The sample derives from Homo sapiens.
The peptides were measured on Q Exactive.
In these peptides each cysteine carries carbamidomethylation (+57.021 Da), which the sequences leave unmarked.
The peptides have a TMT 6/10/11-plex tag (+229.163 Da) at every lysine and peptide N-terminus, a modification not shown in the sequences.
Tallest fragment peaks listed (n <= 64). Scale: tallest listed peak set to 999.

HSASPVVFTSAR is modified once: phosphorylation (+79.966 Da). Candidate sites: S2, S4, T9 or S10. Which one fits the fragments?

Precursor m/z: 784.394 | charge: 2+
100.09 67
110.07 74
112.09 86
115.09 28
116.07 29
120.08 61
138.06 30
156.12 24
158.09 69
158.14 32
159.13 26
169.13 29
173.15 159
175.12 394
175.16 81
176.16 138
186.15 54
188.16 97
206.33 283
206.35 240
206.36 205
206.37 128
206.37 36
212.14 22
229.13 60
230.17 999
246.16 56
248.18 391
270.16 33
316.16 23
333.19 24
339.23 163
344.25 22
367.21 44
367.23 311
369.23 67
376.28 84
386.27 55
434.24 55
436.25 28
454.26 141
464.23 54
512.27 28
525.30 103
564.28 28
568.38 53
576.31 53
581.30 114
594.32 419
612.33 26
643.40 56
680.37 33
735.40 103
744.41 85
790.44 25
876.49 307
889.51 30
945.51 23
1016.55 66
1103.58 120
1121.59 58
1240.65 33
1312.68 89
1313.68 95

The answer is S4, corresponding to HSAS[Phospho]PVVFTSAR. Looking at b2 at 454.26 and b3 at 525.30, the match is with S4, not with S2. Putting the modification on S4 matches y4 at 434.24, y5 at 581.30 and y8 at 876.49; putting it on T9 does not. Ion(s) y4 at 434.24, y5 at 581.30 and y8 at 876.49: match for S4, no match for S10.

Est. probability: 99%
Explained peaks:
y1: 175.12
y2: 246.16
y3: 333.19
y4: 434.24
y5: 581.30
y6: 680.37
y8: 876.49
b1: 367.23
b2: 454.26
b3: 525.30
y1-NH3: 158.09
y2-NH3: 229.13
y3-NH3: 316.16
y5-NH3: 564.28
y9-H3PO4: 945.51
y10-H3PO4: 1016.55
y11-H3PO4: 1103.58
b2-H2O: 436.25
b4-H3PO4: 594.32
b6-H3PO4: 790.44
b7-H3PO4: 889.51
a1: 339.23
precursor-H3PO4²⁺: 735.40
Imm-H: 110.07
Imm-R-NH3: 112.09
Imm-F: 120.08
cleaved tag: 230.17